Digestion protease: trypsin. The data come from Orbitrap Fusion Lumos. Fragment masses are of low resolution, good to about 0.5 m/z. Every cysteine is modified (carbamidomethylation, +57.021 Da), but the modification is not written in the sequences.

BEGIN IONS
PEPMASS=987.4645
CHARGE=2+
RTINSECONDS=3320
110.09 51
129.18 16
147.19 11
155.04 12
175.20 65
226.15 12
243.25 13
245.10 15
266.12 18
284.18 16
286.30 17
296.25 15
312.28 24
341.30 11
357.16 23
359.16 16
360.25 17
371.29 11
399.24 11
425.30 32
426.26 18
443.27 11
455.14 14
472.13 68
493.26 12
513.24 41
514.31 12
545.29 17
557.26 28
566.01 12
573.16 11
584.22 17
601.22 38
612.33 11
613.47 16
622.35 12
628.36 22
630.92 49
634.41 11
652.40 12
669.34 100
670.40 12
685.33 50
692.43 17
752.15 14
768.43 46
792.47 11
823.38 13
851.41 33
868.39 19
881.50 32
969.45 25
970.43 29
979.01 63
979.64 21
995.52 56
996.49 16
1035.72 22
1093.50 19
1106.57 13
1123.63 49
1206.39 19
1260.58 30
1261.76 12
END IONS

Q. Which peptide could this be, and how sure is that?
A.
1. (pyro)-QMNDEIHQNLVGVSNHR | 0.99

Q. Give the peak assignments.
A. 110.09 (imm(H)); 175.20 (y1); 226.15 (b2-17); 312.28 (y2); 357.16 (b3); 426.26 (y3); 455.14 (b4-17); 472.13 (b4); 513.24 (y4); 514.31 (y4 M+1); 573.16 (a5); 584.22 (b5-17); 601.22 (b5); 612.33 (y5); 630.92 (y11^2); 652.40 (y6-17); 669.34 (y6); 670.40 (y6 M+1); 752.15 (y13^2); 768.43 (y7); 823.38 (a7); 851.41 (b7); 881.50 (y8); 995.52 (y9); 996.49 (y9 M+1); 1093.50 (b9); 1106.57 (y10-17); 1123.63 (y10); 1260.58 (y11); 1261.76 (y11 M+1)

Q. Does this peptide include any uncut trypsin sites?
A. It has none.

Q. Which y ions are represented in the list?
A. y1, y2, y3, y4, y5, y6, y7, y8, y9, y10, y11 and y13.

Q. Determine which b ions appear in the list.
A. b3, b4, b5, b7 and b9.

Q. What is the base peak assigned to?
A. The signal at m/z 669.34 corresponds to y6, namely the last 6 residues (GVSNHR), charge 1+.